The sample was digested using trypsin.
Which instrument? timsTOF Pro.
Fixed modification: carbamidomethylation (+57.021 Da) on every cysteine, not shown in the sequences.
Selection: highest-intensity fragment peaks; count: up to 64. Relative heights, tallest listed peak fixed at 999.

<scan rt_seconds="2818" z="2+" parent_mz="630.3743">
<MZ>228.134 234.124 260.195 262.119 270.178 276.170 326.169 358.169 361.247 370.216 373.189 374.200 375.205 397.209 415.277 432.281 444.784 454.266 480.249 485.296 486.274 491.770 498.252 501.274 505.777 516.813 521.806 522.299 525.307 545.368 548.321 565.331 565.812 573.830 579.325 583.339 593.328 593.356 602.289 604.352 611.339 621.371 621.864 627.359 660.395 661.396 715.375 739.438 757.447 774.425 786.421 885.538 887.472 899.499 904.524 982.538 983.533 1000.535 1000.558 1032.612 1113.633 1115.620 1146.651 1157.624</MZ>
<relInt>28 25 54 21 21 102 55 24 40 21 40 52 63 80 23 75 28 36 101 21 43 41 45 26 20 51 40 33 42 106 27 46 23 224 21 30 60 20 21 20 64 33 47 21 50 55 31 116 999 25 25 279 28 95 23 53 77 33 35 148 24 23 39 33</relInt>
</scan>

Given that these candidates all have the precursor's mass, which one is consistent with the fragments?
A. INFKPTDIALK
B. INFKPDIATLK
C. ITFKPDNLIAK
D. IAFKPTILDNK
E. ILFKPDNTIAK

Pick B, INFKPDIATLK.

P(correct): 0.99
Assigned peaks: 228.134 -> b2, 234.124 -> internal NF-CO, 260.195 -> y2, 262.119 -> internal NF, 276.170 -> internal FK, 326.169 -> internal PDI, 358.169 -> b3-NH3, 361.247 -> y3, 370.216 -> y7-H2O(2+), 375.205 -> b3, 397.209 -> internal PDIA, 432.281 -> y4, 454.266 -> internal KPDI, 485.296 -> b4-H2O, 486.274 -> b4-NH3, 491.770 -> b9-H2O(2+), 516.813 -> y9(2+), 545.368 -> y5, 548.321 -> b10-H2O(2+), 573.830 -> y10(2+), 611.339 -> internal PDIATL, 621.371 -> parent-H2O(2+), 621.864 -> parent-NH3(2+), 660.395 -> y6, 715.375 -> b6, 739.438 -> y7-H2O, 757.447 -> y7, 885.538 -> y8, 899.499 -> b8, 982.538 -> b9-H2O, 983.533 -> b9-NH3, 1000.535 -> b9, 1032.612 -> y9, 1113.633 -> b10, 1146.651 -> y10